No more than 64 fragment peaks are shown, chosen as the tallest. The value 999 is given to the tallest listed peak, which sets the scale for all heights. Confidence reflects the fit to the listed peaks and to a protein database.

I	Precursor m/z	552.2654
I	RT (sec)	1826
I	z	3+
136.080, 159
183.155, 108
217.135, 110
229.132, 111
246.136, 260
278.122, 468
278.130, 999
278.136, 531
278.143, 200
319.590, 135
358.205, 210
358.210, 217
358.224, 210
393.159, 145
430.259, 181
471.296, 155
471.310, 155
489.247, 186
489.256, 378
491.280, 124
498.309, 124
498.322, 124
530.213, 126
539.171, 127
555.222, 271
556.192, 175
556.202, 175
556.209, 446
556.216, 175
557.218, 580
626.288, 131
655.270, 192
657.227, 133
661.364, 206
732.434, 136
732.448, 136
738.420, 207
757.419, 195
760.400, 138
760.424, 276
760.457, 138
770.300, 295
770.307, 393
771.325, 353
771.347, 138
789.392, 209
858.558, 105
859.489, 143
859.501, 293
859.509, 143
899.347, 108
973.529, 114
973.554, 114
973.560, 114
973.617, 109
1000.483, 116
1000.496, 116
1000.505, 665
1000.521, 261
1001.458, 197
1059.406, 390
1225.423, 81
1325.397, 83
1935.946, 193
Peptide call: LPFLPSTEDVYDCR
P(correct): 0.99
Other contenders: none
Modified residues: none
Elemental formula: C74H111N17O24S
Error: +2.1 ppm
Intensity explained: 19%
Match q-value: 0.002
Precursor neutral mass: 1653.774 Da
Order taken from the database: P2-F3, P5-T7, C13-R14
Peak assignments: y2 (278.13) | y3 (393.16) | y4 (556.22) | y6 (770.31) | y7 (899.35) | y13++ (771.35) | b3 (358.21) | b4 (471.30) | b9 (1000.50) | b7-H2O (738.42)

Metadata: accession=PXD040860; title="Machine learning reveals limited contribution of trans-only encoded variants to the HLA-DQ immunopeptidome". The sample was prepared from Homo sapiens. Peptides analyzed as is, no protease digest. What were the spectra measured on? TripleTOF 5600.